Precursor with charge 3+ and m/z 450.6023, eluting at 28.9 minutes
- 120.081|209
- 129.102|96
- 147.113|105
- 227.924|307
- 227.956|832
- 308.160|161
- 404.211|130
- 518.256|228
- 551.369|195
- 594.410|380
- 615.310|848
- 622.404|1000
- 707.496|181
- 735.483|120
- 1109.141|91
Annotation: 147.113 = y1 +K, 404.211 = y4 +AGE, 518.256 = y5 +N, 615.310 = y6 +P, 308.160 = y6++, 551.369 = b5, 622.404 = b6 +A, 735.483 = b7 +L, 129.102 = y1-H2O, 594.410 = a6, 707.496 = a7
Sequence: VVRPVALPNAGEK (confidence 0.99)
Formula: C60H104N18O17
Monoisotopic mass: 1348.7827 Da
Error: +1.8 ppm
Share of listed intensity explained: 71%
Backbone bonds with an ion: 6 of 12
Measured neutral mass: 1348.785 Da
Residues whose order the peaks leave open: V1-V5, A10-E12

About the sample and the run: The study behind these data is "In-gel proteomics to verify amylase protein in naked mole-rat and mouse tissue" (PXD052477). Species in the dataset: Mus musculus and Heterocephalus glaber. The sample: extract: in-gel tryptic digest. Digested with trypsin. Measured on Orbitrap Exploris 480 (HCD).